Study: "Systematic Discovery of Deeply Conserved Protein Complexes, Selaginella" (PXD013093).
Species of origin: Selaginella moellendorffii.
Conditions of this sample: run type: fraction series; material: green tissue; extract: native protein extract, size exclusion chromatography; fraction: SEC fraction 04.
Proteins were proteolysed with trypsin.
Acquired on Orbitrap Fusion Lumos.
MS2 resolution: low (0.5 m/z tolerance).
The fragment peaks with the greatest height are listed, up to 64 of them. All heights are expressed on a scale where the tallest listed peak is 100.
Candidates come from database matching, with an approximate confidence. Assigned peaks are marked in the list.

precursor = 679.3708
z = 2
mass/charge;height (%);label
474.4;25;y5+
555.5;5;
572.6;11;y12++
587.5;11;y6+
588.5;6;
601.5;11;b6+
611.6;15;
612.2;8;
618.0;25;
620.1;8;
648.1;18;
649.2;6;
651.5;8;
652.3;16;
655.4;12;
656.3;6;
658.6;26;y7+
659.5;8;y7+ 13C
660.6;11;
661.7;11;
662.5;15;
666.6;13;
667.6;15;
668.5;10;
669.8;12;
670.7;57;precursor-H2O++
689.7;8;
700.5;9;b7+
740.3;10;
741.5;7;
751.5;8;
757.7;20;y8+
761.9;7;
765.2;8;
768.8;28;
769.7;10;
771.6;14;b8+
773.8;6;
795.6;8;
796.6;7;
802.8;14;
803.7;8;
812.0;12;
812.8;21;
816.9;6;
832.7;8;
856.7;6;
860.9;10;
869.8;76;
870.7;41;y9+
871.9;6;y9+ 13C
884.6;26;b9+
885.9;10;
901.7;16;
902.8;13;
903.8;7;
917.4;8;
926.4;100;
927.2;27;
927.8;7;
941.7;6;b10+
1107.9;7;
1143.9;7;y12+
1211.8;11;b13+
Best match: DVSGEIVAIGNGVK, confident, 99%
Modifications: none; Chemical formula: C58H100N16O21; Monoisotopic mass: 1356.7249 Da; Error: +1.6 ppm; Explained intensity: 30%; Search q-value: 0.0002; Observed mass: 1356.727 Da; Order taken from the database: D1-V2, S3-E5, N11-V13